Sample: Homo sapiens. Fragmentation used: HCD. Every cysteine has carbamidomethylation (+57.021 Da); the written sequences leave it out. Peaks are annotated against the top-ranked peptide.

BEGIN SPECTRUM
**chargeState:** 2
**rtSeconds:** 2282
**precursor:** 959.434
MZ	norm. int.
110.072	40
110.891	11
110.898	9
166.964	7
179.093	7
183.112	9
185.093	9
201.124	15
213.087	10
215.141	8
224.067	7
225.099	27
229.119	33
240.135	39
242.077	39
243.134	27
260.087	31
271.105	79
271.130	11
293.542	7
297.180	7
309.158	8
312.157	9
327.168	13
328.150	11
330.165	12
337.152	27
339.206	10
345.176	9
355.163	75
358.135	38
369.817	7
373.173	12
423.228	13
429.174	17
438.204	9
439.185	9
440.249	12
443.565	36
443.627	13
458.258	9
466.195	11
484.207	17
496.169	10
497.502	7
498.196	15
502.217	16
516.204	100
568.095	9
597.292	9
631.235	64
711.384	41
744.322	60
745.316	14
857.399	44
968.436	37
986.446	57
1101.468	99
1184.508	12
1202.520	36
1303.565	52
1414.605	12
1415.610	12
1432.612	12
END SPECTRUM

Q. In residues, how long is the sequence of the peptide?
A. Residues: 18.

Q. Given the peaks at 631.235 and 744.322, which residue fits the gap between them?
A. Measured gap 113.087 versus residue mass 113.084: a match to leucine or isoleucine (L/I).

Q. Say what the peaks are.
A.
mz,ion
110.072,immonium H
201.124,a2
215.141,internal LE-CO
225.099,internal SH
229.119,b2
242.077,internal DGS-H2O
243.134,internal LE
260.087,internal DGS
271.105,y2
312.157,internal SLE-H2O
330.165,internal SLE
345.176,a4
355.163,b4-H2O
358.135,y3
373.173,b4
429.174,y4
498.196,y5-H2O
516.204,y5
597.292,b6-H2O
631.235,y6
744.322,y7
857.399,y8
968.436,y9-H2O
986.446,y9
1101.468,y10
1184.508,y11-H2O
1202.520,y11
1303.565,y12
1414.605,y13-H2O
1415.610,y13-H2O 13C
1432.612,y13

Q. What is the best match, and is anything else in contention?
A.
1. LDGSLETTN[Deamidated]EILDSASHD: 99%

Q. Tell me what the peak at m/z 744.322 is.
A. That peak, m/z 744.322, is y7: the last 7 residues (LDSASHD), charge 1+.

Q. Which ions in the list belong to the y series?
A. y2, y3, y4, y5, y6, y7, y8, y9, y10, y11, y12 and y13.

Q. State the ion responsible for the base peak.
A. Ion y5 is the peak at m/z 516.204: the last 5 residues (SASHD), charge 1+.